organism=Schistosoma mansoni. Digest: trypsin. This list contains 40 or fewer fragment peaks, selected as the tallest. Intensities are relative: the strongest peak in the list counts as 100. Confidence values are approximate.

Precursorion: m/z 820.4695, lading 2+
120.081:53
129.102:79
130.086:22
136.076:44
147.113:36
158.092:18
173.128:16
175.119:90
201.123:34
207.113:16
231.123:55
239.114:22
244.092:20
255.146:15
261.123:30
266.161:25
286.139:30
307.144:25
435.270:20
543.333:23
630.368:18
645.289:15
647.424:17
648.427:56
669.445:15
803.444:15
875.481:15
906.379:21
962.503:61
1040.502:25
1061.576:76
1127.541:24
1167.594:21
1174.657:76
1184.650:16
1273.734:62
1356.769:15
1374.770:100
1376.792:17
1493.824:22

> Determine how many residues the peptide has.
The peptide is 15 residues long.

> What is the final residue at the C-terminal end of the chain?
R (arginine).

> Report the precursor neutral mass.
The neutral mass is 1638.924 Da, from (m/z − 1.00728) × 2.

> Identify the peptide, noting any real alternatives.
KHTVLVSYGGVNIPR
Assignment confidence: 0.99

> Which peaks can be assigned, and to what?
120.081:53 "?"
129.102:79 "?"
130.086:22 "?"
136.076:44 "immonium Y"
147.113:36 "?"
158.092:18 "y1-NH3"
173.128:16 "int. TV-CO"
175.119:90 "y1"
201.123:34 "int. TV"
207.113:16 "?"
231.123:55 "?"
239.114:22 "int. HT"
244.092:20 "?"
255.146:15 "y2-NH3"
261.123:30 "?"
266.161:25 "b2"
286.139:30 "?"
307.144:25 "?"
435.270:20 "?"
543.333:23 "?"
630.368:18 "?"
645.289:15 "?"
647.424:17 "?"
648.427:56 "?"
669.445:15 "?"
803.444:15 "?"
875.481:15 "y8"
906.379:21 "?"
962.503:61 "y9"
1040.502:25 "?"
1061.576:76 "y10"
1127.541:24 "?"
1167.594:21 "?"
1174.657:76 "y11"
1184.650:16 "?"
1273.734:62 "y12"
1356.769:15 "y13-H2O"
1374.770:100 "y13"
1376.792:17 "?"
1493.824:22 "y14-H2O"

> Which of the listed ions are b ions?
b2.